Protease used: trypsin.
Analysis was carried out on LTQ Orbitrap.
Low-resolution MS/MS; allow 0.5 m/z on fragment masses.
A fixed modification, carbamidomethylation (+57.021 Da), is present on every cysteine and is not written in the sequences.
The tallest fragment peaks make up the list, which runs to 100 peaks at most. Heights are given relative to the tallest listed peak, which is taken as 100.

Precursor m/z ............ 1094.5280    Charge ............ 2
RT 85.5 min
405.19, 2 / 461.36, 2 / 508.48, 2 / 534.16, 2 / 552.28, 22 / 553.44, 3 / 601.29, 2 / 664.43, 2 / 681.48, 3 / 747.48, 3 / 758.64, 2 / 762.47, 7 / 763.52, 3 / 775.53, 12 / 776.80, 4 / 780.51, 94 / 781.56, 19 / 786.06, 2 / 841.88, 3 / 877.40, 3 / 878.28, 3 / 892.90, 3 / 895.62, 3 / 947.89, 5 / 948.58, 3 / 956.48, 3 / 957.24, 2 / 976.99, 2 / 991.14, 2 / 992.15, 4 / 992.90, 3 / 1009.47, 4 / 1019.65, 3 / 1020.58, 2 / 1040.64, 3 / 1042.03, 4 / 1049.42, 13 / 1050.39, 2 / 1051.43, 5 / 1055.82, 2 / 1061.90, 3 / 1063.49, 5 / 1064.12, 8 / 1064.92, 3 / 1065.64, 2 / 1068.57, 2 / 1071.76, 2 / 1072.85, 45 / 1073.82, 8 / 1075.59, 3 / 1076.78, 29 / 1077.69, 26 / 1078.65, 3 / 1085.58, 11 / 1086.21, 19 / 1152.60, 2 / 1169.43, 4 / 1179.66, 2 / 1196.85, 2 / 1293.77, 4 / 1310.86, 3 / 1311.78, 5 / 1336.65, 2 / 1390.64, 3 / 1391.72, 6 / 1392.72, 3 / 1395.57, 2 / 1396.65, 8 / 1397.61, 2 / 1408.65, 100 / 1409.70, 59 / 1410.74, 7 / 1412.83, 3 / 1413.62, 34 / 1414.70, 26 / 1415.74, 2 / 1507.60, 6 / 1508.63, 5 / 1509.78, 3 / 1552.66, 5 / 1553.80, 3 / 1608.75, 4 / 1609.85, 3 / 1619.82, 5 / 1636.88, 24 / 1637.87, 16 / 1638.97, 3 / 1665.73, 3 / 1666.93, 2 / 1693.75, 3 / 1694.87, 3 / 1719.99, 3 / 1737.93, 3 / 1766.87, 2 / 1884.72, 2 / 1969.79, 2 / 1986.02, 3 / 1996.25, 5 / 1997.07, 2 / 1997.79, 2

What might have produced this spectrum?
YLQTIRPFCNDVETFER
How sure: 99%

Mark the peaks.
552.28 = y4, 681.48 = y5, 780.51 = y6, 1009.47 = y8, 1169.43 = y9, 1413.62 = y11, 956.48 = y15^2, 405.19 = b3, 775.53 = b6, 1019.65 = b8, 1179.66 = b9, 1293.77 = b10, 1408.65 = b11, 1507.60 = b12, 1636.88 = b13, 1737.93 = b14, 534.16 = y4-H2O, 762.47 = y6-H2O, 877.40 = y7-H2O, 1152.60 = y9-NH3, 1395.57 = y11-H2O, 1396.65 = y11-NH3, 1552.66 = y12-NH3, 1665.73 = y13-NH3, 1766.87 = y14-NH3, 601.29 = b5-H2O, 1390.64 = b11-H2O, 1391.72 = b11-NH3, 1619.82 = b13-NH3, 747.48 = a6, 1608.75 = a13, 1085.58 = p-H2O^2, 553.44 = y4 M+1, 781.56 = y6 M+1, 1020.58 = b8 M+1, 1392.72 = b11-NH3 M+1, 1397.61 = y11-NH3 M+1, 1409.70 = b11 M+1, 1414.70 = y11 M+1, 1508.63 = b12 M+1, 1553.80 = y12-NH3 M+1, 1637.87 = b13 M+1, 1666.93 = y13-NH3 M+1

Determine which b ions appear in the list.
b3, b6, b8, b9, b10, b11, b12, b13 and b14.

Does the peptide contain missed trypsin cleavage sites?
Missed sites: 0.